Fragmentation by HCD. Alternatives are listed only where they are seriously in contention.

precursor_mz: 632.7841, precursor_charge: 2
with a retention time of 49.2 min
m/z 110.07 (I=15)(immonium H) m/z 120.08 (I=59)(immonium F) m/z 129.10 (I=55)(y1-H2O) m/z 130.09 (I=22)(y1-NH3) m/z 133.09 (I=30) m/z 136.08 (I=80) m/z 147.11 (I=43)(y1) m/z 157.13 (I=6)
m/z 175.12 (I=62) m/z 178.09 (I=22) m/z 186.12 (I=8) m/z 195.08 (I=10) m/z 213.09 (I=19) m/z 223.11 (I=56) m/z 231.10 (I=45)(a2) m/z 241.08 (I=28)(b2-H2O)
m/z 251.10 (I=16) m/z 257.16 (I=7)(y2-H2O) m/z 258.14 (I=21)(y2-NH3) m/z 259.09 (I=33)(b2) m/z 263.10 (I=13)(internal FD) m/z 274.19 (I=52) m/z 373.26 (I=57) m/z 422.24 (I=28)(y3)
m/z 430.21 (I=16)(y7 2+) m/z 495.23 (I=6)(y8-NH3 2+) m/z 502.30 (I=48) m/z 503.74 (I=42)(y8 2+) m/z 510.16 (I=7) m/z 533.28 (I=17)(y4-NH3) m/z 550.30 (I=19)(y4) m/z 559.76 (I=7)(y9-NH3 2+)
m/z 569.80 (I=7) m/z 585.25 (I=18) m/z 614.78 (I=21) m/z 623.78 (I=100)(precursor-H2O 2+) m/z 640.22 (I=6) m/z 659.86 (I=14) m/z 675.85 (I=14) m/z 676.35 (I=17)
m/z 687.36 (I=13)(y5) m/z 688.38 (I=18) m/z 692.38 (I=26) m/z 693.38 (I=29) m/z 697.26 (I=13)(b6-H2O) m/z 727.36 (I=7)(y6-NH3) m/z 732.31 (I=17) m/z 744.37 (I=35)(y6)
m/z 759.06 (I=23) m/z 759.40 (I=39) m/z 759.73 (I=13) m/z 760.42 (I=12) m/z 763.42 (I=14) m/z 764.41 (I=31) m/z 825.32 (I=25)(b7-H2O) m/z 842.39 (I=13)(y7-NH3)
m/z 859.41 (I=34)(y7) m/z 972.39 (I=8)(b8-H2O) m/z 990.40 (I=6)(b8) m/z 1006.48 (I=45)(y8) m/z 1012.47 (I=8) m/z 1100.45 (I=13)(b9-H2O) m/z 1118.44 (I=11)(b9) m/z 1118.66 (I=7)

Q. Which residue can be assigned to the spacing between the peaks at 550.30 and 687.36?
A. Delta = 137.06; match: histidine (H) (residue mass 137.06).

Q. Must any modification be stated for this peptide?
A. Modifications to report: none.

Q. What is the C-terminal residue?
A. Lysine (K).

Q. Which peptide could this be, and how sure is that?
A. EEFDGHQFQK (near certain)